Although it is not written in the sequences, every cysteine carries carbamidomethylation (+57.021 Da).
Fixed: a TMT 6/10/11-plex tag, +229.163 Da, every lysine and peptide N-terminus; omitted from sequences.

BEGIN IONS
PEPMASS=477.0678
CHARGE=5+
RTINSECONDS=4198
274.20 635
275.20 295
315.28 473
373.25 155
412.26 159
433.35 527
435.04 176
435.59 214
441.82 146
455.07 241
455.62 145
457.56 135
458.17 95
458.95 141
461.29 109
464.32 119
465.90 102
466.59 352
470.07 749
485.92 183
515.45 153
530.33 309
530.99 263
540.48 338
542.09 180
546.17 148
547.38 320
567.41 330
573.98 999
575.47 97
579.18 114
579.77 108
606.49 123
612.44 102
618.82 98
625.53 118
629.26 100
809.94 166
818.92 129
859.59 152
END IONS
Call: IRDAEVGYTSDSIVVNGK - very likely
Matched intensity: 37%
Bonds covered: 7 of 17
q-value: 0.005
From protein: Glyceraldehyde-3-phosphate dehydrogenase (gap2, B1X4I9)
Residues: 57-74
Precursor neutral mass: 2380.303 Da
Order taken from the database: I1-V6, T9-S10, D11-I13, G17-K18
Matched peaks: 433.35 = y2 | 547.38 = y3 | 274.20 = y3++ | 373.25 = y5++ | 530.99 = y8++ | 457.56 = b6++ | 485.92 = b7++ | 567.41 = b8++ | 818.92 = b13++ | 809.94 = b13-H2O++ | 859.59 = b14-H2O++ | 315.28 = a1

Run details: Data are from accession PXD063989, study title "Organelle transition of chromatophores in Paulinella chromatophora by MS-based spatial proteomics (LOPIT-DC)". organism=Paulinella chromatophora. Spatial proteomics (LOPIT-DC) of the amoeba Paulinella chromatophora to map protein localisation, including the recently acquired photosynthetic chromatophore organelle. Four independent cultures were lysed and fractionated by differential ultracentrifugation into 10 fractions plus whole cell lysate, which were TMT-labelled and pooled per replicate. The sample: material: cells; channels: 10 differential centrifugation fractions plus whole cell lysate. Peptides were generated by digestion with trypsin. Instrument: Orbitrap Fusion Lumos; fragmentation: CID. Fragment tolerance: 0.5 m/z.